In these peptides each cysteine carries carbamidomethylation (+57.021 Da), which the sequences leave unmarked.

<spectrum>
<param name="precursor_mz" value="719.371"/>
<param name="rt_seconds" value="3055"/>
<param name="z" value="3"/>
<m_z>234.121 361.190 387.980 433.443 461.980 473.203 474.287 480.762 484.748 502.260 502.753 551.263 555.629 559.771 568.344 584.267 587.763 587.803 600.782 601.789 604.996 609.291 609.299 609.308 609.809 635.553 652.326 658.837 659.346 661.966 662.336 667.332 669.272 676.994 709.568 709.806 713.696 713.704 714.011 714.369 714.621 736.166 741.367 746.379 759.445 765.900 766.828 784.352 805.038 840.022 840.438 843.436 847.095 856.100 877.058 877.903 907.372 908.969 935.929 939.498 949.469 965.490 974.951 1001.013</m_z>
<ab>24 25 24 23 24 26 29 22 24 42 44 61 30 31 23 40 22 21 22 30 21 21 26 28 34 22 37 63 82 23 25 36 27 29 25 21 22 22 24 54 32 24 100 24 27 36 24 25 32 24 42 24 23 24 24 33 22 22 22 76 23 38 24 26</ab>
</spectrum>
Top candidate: [Carbamyl]-LAAERHPNADVVVNFASFR (confidence 25%); else none of these (confidence 75%)
Measured neutral mass: 2155.091 Da
Labelled peaks: 361.19 = b6++, 502.26 = b9++, 551.26 = b10-NH3++, 559.77 = b10++, 600.78 = b11-NH3++, 609.31 = b11++, 609.81 = b11++ M+1, 658.84 = b12++, 713.70 = p-NH3+++, 741.37 = y6, 840.44 = y7, 908.97 = b17-H2O++, 939.50 = y8

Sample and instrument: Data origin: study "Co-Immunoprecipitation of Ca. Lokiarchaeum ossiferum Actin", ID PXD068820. Species sampled: Candidatus Lokiarchaeum ossiferum. Sample details: material: formaldehyde-crosslinked cell lysate; treatment: anti-Lokiactin antibody pull-down; extract: immunoprecipitation, on-bead digest. The peptides result from digestion with trypsin. Analysis was carried out on timsTOF HT.